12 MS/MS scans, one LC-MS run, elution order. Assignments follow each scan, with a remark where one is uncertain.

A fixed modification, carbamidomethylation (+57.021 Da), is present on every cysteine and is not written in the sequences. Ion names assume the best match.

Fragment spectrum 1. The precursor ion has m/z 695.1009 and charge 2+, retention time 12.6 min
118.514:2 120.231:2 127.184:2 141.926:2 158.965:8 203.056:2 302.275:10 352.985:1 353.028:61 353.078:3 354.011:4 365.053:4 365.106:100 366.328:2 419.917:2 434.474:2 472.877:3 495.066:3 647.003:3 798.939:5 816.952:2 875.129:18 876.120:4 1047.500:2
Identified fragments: none
Top candidate: unknown
Measured neutral mass: 1388.187 Da

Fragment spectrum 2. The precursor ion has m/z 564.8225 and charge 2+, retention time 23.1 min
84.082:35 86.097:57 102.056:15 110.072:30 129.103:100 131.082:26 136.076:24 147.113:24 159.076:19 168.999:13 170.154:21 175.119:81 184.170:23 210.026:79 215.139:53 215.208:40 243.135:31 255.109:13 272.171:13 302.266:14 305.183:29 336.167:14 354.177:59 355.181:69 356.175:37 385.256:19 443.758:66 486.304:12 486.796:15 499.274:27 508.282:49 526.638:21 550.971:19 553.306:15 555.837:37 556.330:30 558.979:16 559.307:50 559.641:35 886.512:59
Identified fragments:
y1: 175.119
y3: 385.256
y4: 486.304
y9: 886.512
y9++: 443.758
y10++: 508.282
b2: 243.135
y10-H2O++: 499.274
a2: 215.139
imm K-NH3: 84.082
imm L/I: 86.097
imm E: 102.056
Top candidate: LEGGGTKTPIR
Estimated probability: 85%
Lower-ranked matches: none
Mass error: +0.5 ppm | Share of listed intensity explained: 36% | Species: Ectocarpus siliculosus | Measured neutral mass: 1127.630 Da

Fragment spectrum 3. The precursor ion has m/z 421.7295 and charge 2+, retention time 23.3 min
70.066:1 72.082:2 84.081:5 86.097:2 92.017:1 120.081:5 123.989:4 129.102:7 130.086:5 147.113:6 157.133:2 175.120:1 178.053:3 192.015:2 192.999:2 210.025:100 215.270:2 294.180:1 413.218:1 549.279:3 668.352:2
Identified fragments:
y1: 147.113
y2: 294.180
b5: 549.279
y1-H2O: 129.102
y1-NH3: 130.086
y6-H2O: 668.352
parent-NH3++: 413.218
imm K-NH3: 84.081
imm F: 120.081
Top candidate: RFSGTFK
Estimated probability: 50%
Lower-ranked matches: none
Measured neutral mass: 841.444 Da

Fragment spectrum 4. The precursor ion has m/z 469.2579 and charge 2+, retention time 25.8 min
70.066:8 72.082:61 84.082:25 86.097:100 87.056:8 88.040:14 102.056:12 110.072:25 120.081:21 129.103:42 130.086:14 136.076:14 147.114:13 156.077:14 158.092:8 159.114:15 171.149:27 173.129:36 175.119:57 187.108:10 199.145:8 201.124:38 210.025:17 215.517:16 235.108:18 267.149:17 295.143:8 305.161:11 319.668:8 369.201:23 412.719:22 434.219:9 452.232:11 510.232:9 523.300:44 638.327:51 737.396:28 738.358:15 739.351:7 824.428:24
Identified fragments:
y1: 147.114
y4: 523.300
y5: 638.327
y5++: 319.668
y6: 737.396
y6++: 369.201
y7: 824.428
y7++: 412.719
b2: 201.124
y1-H2O: 129.103
y1-NH3: 130.086
a2: 173.129
SV-CO internal: 159.114
SV internal: 187.108
imm V: 72.082
imm K-NH3: 84.082
imm L/I: 86.097
imm D: 88.040
imm Y: 136.076
Top candidate: LSVDYGRK
Estimated probability: 85%
Lower-ranked matches: none
Mass error: -1.7 ppm | Share of listed intensity explained: 64% | Species: Ectocarpus siliculosus | Measured neutral mass: 936.501 Da

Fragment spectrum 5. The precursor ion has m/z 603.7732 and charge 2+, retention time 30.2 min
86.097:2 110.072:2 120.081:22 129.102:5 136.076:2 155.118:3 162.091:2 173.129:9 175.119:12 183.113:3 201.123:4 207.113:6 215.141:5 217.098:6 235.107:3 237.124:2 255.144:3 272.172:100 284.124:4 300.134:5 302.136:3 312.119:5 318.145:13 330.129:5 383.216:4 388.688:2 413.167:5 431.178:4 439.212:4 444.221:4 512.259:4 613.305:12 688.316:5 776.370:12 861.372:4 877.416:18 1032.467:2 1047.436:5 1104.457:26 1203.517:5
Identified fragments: none
Top candidate: unassigned
Measured neutral mass: 1205.532 Da

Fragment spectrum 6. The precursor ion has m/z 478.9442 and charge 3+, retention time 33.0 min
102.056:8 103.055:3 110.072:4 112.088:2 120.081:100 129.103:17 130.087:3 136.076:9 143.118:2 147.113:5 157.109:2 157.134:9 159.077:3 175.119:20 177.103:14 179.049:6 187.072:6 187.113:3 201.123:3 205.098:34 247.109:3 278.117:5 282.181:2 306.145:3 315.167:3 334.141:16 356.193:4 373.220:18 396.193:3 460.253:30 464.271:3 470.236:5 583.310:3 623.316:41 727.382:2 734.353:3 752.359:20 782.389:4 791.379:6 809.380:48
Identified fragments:
y1: 175.119
y10++: 583.310
y1-H2O: 157.109
imm E: 102.056
imm R-NH3: 112.088
imm F: 120.081
Top candidate: LRESFTTAVVRR
Estimated probability: 40%
Lower-ranked matches: none
Measured neutral mass: 1433.811 Da
Probable co-eluting peptide: FGEYSPTR, charge 2, m/z 478.73; its peaks: b2 205.098, b3 334.141, y3 373.220, y4 460.253, y5 623.316, y6 752.359, y7 809.380

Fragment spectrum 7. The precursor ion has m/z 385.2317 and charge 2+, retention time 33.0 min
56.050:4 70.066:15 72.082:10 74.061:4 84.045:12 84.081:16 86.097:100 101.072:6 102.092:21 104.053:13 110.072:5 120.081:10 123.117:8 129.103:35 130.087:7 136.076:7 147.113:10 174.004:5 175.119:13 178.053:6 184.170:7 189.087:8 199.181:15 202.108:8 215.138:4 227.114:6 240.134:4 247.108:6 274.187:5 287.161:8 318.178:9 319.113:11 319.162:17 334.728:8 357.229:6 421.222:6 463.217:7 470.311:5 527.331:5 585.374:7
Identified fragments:
y1: 175.119
y4: 470.311
y5: 527.331
a2: 215.138
imm P: 70.066
imm V: 72.082
imm E-H2O: 84.045
imm L/I: 86.097
Top candidate: LEGVVPR
Estimated probability: 60%
Lower-ranked matches: none
Measured neutral mass: 768.449 Da

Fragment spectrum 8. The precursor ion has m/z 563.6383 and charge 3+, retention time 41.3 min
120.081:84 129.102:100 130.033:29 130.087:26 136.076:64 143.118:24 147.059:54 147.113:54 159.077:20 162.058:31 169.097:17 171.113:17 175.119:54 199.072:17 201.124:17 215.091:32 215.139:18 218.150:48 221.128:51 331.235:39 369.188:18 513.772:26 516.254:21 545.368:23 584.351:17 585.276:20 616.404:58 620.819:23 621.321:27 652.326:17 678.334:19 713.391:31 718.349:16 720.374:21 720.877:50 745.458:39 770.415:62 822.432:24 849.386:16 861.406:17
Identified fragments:
y1: 147.113
y2: 218.150
y3: 331.235
y5: 545.368
y6: 616.404
y1-H2O: 129.102
y1-NH3: 130.087
y2-NH3: 201.124
Top candidate: LNR(+14.02)VTEGCEATILAK
Estimated probability: 65%
Lower-ranked matches: LNRVTEGCE(+14.02)ATILAK 20%
The peaks do not settle the modification site.
Species: Ectocarpus siliculosus | Measured neutral mass: 1687.893 Da

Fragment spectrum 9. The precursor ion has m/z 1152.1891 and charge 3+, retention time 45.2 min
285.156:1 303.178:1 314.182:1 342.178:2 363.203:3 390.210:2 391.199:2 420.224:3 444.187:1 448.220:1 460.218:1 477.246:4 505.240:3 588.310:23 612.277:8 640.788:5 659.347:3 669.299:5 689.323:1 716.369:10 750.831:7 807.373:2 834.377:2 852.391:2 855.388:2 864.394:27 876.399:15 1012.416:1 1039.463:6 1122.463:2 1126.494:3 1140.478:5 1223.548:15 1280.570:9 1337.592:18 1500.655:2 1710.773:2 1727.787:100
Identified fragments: none
Top candidate: unidentified
Measured neutral mass: 3453.545 Da

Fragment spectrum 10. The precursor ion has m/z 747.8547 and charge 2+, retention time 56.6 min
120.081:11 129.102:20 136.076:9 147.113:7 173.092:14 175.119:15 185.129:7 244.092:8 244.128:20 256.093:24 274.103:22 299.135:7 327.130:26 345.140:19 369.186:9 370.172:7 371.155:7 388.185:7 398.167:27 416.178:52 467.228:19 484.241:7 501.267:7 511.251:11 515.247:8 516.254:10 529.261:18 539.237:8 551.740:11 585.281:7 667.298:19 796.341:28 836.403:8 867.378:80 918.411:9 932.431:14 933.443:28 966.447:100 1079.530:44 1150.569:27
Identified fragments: none
Top candidate: no confident match
Measured neutral mass: 1493.695 Da

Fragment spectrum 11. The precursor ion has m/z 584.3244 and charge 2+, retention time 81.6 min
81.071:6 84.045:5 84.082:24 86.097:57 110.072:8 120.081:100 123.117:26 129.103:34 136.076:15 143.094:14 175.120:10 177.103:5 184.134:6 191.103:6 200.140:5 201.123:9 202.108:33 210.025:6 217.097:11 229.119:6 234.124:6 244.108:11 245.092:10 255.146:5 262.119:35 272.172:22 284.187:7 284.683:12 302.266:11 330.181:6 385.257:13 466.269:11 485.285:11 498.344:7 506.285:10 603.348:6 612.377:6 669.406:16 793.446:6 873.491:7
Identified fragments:
y2: 191.103
y4: 466.269
y7: 793.446
b2: 262.119
b2-H2O: 244.108
b2-NH3: 245.092
a2: 234.124
imm K-NH3: 84.082
imm L/I: 86.097
imm F: 120.081
Top candidate: FNLDLVKFTA
Estimated probability: 70%
Lower-ranked matches: none
Measured neutral mass: 1166.634 Da

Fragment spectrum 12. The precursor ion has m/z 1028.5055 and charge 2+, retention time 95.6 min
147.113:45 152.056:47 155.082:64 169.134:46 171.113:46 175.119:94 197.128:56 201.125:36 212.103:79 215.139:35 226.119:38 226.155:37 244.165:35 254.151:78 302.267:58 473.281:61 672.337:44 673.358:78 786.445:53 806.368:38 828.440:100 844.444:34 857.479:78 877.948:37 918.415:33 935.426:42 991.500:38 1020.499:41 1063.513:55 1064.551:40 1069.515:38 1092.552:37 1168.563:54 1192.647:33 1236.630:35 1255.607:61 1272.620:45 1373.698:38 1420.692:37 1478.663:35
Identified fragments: none
Top candidate: no peptide assigned
Measured neutral mass: 2054.996 Da

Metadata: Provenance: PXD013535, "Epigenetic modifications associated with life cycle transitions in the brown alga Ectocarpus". Sample species: Ectocarpus siliculosus. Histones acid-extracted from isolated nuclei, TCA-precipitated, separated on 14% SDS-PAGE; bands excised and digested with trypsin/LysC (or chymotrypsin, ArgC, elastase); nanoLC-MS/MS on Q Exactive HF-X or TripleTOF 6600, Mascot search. Sample details: strain: Ec32; material: histones from isolated nuclei; extract: acid-extracted histones, SDS-PAGE gel band, protease digest. For digestion, trypsin was used. Spectra from Q Exactive HF-X, fragmentation method HCD.